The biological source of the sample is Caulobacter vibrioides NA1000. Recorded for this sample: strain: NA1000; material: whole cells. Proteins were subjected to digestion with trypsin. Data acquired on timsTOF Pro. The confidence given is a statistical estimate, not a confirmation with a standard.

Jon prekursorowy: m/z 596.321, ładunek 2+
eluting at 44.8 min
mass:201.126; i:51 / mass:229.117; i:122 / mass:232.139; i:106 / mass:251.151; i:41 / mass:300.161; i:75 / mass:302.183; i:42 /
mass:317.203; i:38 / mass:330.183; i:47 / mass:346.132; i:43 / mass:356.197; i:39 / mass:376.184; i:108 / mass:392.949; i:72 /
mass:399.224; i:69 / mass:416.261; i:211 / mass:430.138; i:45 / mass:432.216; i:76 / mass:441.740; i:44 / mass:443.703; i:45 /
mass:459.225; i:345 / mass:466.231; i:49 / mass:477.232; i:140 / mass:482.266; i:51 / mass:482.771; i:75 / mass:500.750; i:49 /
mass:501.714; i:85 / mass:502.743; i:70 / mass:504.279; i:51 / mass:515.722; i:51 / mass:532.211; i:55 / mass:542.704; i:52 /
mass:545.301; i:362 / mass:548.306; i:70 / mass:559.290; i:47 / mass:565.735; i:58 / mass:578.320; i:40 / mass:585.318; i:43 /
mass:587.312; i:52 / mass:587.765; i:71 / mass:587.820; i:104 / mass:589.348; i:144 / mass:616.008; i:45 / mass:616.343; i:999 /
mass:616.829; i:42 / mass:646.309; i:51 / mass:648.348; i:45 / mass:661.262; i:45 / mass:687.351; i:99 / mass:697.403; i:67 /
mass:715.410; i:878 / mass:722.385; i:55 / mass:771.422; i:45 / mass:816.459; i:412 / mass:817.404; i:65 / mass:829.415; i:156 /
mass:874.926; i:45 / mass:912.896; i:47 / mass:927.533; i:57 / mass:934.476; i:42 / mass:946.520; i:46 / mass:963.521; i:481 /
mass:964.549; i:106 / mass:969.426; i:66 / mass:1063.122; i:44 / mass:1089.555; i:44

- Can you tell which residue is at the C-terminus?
  Arginine, symbol R.

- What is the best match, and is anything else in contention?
  DIFTVAEALGR [99%]

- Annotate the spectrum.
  {"201.126": "a2", "229.117": "b2", "232.139": "y2", "300.161": "y6-NH3^2+", "376.184": "b3", "416.261": "y4", "459.225": "b4-H2O", "477.232": "b4", "482.266": "y9^2+", "545.301": "y5", "587.312": "prec-H2O^2+", "616.343": "y6", "697.403": "y7-H2O", "715.410": "y7", "816.459": "y8", "829.415": "b8-H2O", "963.521": "y9"}

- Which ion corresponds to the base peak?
  The peak at m/z 616.343 is assigned to y6, which represents the last 6 residues (AEALGR), charge 1+.

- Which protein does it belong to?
  Tryptophan synthase beta chain (trpB, P12290), residues 394 to 404.

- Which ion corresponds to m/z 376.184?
  m/z 376.184: b3, the first 3 residues (DIF), charge 1+.